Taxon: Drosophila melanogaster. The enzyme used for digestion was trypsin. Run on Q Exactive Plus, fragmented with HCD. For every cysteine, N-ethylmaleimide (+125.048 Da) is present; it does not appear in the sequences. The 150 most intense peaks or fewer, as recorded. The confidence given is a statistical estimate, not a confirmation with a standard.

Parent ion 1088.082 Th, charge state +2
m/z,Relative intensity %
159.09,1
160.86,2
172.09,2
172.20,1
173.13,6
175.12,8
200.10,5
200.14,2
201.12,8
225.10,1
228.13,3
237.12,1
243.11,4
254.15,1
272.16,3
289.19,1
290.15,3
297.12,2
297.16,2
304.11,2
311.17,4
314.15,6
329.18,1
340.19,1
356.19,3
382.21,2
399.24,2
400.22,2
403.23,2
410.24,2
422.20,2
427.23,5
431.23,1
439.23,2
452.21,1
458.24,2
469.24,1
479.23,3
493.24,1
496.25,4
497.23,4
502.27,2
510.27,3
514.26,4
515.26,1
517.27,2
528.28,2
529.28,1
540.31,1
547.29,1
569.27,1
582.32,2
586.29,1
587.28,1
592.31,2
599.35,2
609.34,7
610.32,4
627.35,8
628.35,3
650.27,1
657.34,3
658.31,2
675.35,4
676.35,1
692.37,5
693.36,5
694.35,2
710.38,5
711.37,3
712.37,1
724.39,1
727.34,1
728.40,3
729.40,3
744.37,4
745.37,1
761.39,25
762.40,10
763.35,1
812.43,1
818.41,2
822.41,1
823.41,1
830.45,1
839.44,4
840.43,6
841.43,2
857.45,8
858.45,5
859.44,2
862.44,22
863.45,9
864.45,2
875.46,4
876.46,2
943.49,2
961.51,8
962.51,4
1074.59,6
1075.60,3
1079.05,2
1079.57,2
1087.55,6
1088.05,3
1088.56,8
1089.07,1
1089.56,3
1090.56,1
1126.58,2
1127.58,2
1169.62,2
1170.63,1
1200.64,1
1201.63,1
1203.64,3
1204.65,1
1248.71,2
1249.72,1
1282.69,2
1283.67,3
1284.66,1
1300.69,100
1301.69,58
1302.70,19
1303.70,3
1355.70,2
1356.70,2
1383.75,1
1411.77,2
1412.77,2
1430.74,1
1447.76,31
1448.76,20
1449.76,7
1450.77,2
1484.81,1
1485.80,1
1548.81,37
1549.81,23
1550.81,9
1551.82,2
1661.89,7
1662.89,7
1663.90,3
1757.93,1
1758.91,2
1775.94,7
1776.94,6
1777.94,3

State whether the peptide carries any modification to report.
No, none.

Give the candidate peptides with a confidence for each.
SIAQNLTFPELVTPFNIDR - 90%

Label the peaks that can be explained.
175.12 y1, 290.15 y2, 403.23 y3, 517.27 y4, 761.39 y6, 862.44 y7, 961.51 y8, 1074.59 y9, 1203.64 y10, 1300.69 y11, 1447.76 y12, 724.39 y12^2, 1548.81 y13, 1661.89 y14, 1775.94 y15, 201.12 b2, 272.16 b3, 400.22 b4, 514.26 b5, 627.35 b6, 728.40 b7, 875.46 b8, 744.37 y6-17, 943.49 y8-18, 1282.69 y11-18, 1283.67 y11-17, 1430.74 y12-17, 1757.93 y15-18, 1758.91 y15-17, 254.15 b3-18, 382.21 b4-18, 496.25 b5-18, 497.23 b5-17, 609.34 b6-18, 610.32 b6-17, 710.38 b7-18, 711.37 b7-17, 857.45 b8-18, 173.13 a2, 599.35 a6, 200.10 internal-AQ, 200.14 internal-NL-28, 228.13 internal-NL, 243.11 internal-QN, 311.17 internal-NLT-18, 314.15 internal-AQN, 329.18 internal-NLT, 340.19 internal-PEL, 356.19 internal-QNL, 427.23 internal-IAQN, 587.28 internal-PFNID, 515.26 b5+i, 628.35 b6+i, 729.40 b7+i, 745.37 y6-17+i, 762.40 y6+i, 858.45 b8-18+i, 863.45 y7+i, 864.45 y7+2i, 876.46 b8+i, 962.51 y8+i, 1075.60 y9+i, 1204.65 y10+i, 1301.69 y11+i, 1302.70 y11+2i, 1303.70 y11+3i, 1448.76 y12+i, 1449.76 y12+2i, 1450.77 y12+3i, 1549.81 y13+i, 1550.81 y13+2i, 1551.82 y13+3i, 1662.89 y14+i, 1663.90 y14+2i, 1776.94 y15+i, 1777.94 y15+2i